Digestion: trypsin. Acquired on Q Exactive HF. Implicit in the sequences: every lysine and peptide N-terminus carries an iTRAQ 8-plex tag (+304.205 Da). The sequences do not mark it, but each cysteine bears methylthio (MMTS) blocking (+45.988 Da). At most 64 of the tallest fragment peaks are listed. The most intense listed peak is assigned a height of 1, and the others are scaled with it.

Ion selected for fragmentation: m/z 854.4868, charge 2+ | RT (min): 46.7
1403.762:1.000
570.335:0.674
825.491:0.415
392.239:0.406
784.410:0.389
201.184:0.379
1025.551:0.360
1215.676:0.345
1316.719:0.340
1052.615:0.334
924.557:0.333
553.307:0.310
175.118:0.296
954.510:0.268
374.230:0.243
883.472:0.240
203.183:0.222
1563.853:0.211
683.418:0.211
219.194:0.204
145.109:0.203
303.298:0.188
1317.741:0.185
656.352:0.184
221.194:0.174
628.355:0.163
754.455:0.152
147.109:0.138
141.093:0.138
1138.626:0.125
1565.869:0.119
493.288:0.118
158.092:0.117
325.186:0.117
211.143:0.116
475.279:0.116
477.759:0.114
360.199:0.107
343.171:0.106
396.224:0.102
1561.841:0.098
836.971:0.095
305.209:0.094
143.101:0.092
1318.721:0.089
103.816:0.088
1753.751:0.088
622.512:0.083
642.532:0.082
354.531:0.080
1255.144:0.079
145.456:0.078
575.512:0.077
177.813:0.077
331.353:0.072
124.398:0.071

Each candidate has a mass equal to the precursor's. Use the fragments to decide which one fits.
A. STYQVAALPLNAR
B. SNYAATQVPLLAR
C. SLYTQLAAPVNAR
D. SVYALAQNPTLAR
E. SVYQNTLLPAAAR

A fits best. The b and y ions that match come to 18 for A, 3 for B, 4 for C, 3 for D and 3 for E.

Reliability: confident
Peak annotations:
ion	m/z
y1	175.118
y3	360.199
y5	570.335
y6	683.418
y7	754.455
y8	825.491
y9	924.557
y10	1052.615
y11	1215.676
y12	1316.719
b1	392.239
b2	493.288
b3	656.352
b4	784.410
b5	883.472
b6	954.510
b7	1025.551
b8	1138.626
y1-NH3	158.092
y3-NH3	343.171
y5-NH3	553.307
b2-H2O	475.279
a3	628.355
internal LP	211.143
internal PLN	325.186
internal PLNA	396.224
intact tag	305.209